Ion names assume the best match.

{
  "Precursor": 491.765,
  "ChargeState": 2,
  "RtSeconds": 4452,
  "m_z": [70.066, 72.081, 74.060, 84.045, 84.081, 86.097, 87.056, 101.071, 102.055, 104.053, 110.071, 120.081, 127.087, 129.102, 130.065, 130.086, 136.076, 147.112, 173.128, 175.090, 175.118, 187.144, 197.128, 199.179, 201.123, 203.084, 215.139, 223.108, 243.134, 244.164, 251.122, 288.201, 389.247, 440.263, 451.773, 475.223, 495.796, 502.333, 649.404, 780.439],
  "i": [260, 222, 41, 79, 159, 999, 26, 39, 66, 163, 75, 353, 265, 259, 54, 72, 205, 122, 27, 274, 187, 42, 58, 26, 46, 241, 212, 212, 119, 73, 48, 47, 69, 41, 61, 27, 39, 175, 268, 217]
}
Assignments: [(175.12, "y1 +R"), (288.20, "y2 +L"), (389.25, "y3 +T"), (502.33, "y4 +I"), (649.40, "y5 +F"), (780.44, "y6 +M"), (203.08, "b2 +AM"), (175.09, "a2"), (187.14, "int IT-CO"), (197.13, "int IT-H2O"), (215.14, "int IT"), (74.06, "imm(T)"), (86.10, "imm(L/I)"), (104.05, "imm(M)"), (120.08, "imm(F)")]
Interpretation: AMMFITLR
Match confidence: 99%
Molecular formula: C44H75N11O10S2 | Species: Nasonia vitripennis

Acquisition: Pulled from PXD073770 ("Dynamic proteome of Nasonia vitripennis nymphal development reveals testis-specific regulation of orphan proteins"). Sample source (organism): Nasonia vitripennis. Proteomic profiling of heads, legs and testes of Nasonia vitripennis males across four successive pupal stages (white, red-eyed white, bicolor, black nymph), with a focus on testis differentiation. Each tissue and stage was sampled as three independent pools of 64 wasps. Proteolysis was carried out with trypsin. For these measurements the instrument was Q Exactive HF.